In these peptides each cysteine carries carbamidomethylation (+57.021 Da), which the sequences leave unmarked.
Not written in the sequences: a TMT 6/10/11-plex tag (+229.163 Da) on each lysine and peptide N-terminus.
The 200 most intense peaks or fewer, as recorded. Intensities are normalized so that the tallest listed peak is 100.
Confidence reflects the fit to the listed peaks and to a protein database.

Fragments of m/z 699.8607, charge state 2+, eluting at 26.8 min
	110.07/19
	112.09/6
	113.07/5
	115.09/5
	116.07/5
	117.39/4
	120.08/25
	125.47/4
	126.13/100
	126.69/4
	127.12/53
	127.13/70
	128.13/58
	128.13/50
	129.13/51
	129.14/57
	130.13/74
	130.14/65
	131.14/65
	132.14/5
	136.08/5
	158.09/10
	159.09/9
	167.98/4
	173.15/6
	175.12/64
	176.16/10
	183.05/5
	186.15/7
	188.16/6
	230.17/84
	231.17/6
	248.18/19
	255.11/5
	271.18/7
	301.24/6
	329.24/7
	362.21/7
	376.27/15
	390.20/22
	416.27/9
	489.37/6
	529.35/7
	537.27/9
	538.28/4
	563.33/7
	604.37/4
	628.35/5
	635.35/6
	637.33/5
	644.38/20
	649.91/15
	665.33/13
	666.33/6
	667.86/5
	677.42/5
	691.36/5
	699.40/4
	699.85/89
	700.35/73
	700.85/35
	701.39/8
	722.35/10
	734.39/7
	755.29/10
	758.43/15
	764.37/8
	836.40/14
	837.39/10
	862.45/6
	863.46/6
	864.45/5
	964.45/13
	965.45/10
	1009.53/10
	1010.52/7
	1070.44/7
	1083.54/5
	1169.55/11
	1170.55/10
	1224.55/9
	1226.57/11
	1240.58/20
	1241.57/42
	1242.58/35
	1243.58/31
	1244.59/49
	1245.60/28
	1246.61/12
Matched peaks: 175.12 y1 | 563.33 y4 | 734.39 y6 | 862.45 y7 | 1009.53 y8 | 390.20 b1 | 537.27 b2 | 665.33 b3 | 722.35 b4 | 836.40 b5 | 964.45 b6 | 158.09 y1-NH3 | 271.18 y2-NH3 | 362.21 a1 | 637.33 a3 | 691.36 p-NH3^2 | 112.09 immonium R-NH3 | 120.08 immonium F | 230.17 whole tag | 126.13 reporter | 127.12 reporter | 127.13 reporter | 128.13 reporter | 128.13 reporter | 129.13 reporter | 129.14 reporter | 130.13 reporter | 130.14 reporter | 131.14 reporter | 132.14 reporter 13C | 231.17 whole tag 13C | 666.33 b3 13C | 863.46 y7 13C | 965.45 b6 13C
Match: CFQGNQFLR - confident, 99%
Mods: only the fixed ones
Elemental formula: C59[13C]4H96N17[15N]O16S
Calculated monoisotopic mass: 1397.7077 Da
Mass error: -0.6 ppm
Intensity explained: 57%
Bonds covered: 7 of 8

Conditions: Sample: Homo sapiens. Recorded for this sample: material: vitreous humor. Proteolysis: trypsin. Spectra were acquired by HCD fragmentation; the instrument was Orbitrap Exploris 480.